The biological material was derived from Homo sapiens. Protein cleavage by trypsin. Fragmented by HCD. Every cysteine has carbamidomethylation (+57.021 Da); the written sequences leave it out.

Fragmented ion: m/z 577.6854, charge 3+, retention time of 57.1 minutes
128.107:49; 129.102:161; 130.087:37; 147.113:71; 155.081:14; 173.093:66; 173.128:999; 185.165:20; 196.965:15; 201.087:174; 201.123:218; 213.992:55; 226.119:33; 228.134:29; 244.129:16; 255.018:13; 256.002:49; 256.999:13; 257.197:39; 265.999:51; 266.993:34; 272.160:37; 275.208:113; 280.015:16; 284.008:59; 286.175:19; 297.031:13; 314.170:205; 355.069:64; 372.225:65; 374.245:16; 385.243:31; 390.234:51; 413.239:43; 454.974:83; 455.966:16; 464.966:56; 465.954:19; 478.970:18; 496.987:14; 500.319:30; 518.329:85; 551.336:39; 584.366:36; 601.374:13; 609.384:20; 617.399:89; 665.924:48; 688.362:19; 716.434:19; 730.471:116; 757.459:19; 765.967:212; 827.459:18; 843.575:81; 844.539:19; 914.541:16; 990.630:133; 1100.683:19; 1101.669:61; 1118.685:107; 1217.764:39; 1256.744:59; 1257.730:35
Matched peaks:
mz,ion
147.113,y1
275.208,y2
390.234,y3
518.329,y4
617.399,y5
843.575,y7
990.630,y8
1118.685,y9
1217.764,y10
609.384,y10^2
665.924,y11^2
765.967,y13^2
201.123,b2
272.160,b3
129.102,y1-H2O
130.087,y1-NH3
257.197,y2-H2O
372.225,y3-H2O
500.319,y4-H2O
1100.683,y9-H2O
1101.669,y9-NH3
551.336,y9-NH3^2
757.459,y13-NH3^2
173.128,a2
173.093,internal-AE-CO
201.087,internal-AE
228.134,internal-VQ
244.129,internal-KD
314.170,internal-AEL
374.245,internal-FLL
413.239,internal-VAEL
Putative peptide: TVAELVQFLLVKDKK
Probability correct: 0.99
Other contenders: n/a
Error: +0.1 ppm
Source protein: Melanoma-associated antigen F1 (MAGEF1, Q9HAY2)
Organism: Homo sapiens
Neutral mass: 1730.034 Da
Stretches of unproven order: T1-V2